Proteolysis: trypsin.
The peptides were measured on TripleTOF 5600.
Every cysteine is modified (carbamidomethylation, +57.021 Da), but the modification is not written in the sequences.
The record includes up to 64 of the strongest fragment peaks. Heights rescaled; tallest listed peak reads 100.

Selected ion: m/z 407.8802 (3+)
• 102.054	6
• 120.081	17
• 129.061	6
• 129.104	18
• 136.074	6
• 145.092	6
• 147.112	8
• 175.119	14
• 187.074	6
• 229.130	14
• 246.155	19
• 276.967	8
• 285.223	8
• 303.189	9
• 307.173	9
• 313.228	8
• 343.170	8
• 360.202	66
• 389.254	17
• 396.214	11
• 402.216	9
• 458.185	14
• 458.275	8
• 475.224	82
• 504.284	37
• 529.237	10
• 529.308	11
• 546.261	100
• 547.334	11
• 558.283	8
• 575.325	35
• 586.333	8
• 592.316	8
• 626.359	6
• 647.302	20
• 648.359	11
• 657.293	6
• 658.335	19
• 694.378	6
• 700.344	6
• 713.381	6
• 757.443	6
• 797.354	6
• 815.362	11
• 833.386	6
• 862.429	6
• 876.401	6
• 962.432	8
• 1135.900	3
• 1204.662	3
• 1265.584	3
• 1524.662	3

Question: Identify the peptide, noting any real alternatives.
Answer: {"KIFDATADNAR": 0.99}

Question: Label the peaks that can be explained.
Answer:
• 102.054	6 ?
• 120.081	17 immonium F
• 129.061	6 ?
• 129.104	18 ?
• 136.074	6 ?
• 145.092	6 ?
• 147.112	8 ?
• 175.119	14 y1
• 187.074	6 ?
• 229.130	14 y2-NH3
• 246.155	19 y2
• 276.967	8 ?
• 285.223	8 ?
• 303.189	9 ?
• 307.173	9 ?
• 313.228	8 ?
• 343.170	8 y3-NH3
• 360.202	66 y3
• 389.254	17 b3
• 396.214	11 ?
• 402.216	9 ?
• 458.185	14 ?
• 458.275	8 ?
• 475.224	82 y4
• 504.284	37 b4
• 529.237	10 y5-NH3
• 529.308	11 ?
• 546.261	100 y5
• 547.334	11 ?
• 558.283	8 b5-NH3
• 575.325	35 b5
• 586.333	8 ?
• 592.316	8 ?
• 626.359	6 ?
• 647.302	20 y6
• 648.359	11 ?
• 657.293	6 ?
• 658.335	19 ?
• 694.378	6 ?
• 700.344	6 y7-H2O
• 713.381	6 ?
• 757.443	6 ?
• 797.354	6 ?
• 815.362	11 y8-H2O
• 833.386	6 y8
• 862.429	6 b8
• 876.401	6 ?
• 962.432	8 y9-H2O
• 1135.900	3 ?
• 1204.662	3 ?
• 1265.584	3 ?
• 1524.662	3 ?

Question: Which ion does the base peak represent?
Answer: m/z 546.261 is due to y5, that is, the last 5 residues (ADNAR), charge 1+.

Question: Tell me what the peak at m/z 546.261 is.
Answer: m/z 546.261 represents y5, namely the last 5 residues (ADNAR), charge 1+.